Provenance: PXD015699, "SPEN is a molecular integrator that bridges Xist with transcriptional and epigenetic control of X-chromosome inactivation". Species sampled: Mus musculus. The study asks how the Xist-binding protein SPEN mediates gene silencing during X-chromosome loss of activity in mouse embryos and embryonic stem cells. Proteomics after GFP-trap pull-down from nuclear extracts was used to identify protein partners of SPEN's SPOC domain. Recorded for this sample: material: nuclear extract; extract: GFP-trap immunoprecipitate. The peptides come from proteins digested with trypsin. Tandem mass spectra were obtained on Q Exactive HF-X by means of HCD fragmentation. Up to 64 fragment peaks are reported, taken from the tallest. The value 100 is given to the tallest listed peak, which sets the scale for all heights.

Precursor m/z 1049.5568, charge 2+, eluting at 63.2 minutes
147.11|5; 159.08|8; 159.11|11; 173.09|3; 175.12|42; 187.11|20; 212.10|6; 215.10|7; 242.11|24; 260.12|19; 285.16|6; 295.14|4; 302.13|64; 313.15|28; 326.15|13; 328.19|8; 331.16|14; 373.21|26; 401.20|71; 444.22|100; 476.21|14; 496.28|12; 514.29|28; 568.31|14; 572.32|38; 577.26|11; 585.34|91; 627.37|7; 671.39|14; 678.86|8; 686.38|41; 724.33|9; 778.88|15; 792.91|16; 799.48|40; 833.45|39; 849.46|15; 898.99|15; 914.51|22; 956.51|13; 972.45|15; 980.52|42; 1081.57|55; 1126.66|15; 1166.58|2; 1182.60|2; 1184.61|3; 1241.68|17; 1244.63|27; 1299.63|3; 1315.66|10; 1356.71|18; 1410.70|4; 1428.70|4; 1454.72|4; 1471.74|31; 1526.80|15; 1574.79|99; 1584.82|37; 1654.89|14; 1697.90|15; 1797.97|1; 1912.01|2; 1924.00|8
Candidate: SVDVILDDDLVDKVKPGDR
Match confidence: high, 99%
Alternatives: none found
PTMs: none; Formula: C90H152N24O33; Theoretical neutral mass: 2097.0954 Da; Error: +1.8 ppm; Bond coverage: 13 of 18; Protein match: DNA replication licensing factor MCM3 (Mcm3, P25206); Location: 216-234; Organism: Mus musculus; Order taken from the database: S1-V2, L10-V11, K13-V14, P16-D18
Fragment annotation: {"159.11": "a2", "175.12": "y1", "187.11": "b2", "215.10": "internal VD", "302.13": "b3", "328.19": "internal DVI", "373.21": "a4", "401.20": "b4", "444.22": "y4", "496.28": "b5-H2O", "514.29": "b5", "572.32": "y5", "627.37": "b6", "678.86": "y12++", "792.91": "y14++", "799.48": "y7", "849.46": "y15++", "898.99": "y16++", "914.51": "y8", "956.51": "y17++", "972.45": "b9", "1126.66": "y10", "1184.61": "b11", "1241.68": "y11", "1299.63": "b12", "1356.71": "y12", "1410.70": "b13-NH3", "1454.72": "y13-NH3", "1471.74": "y13", "1526.80": "b14", "1584.82": "y14", "1654.89": "b15", "1697.90": "y15", "1912.01": "y17", "1924.00": "b18"}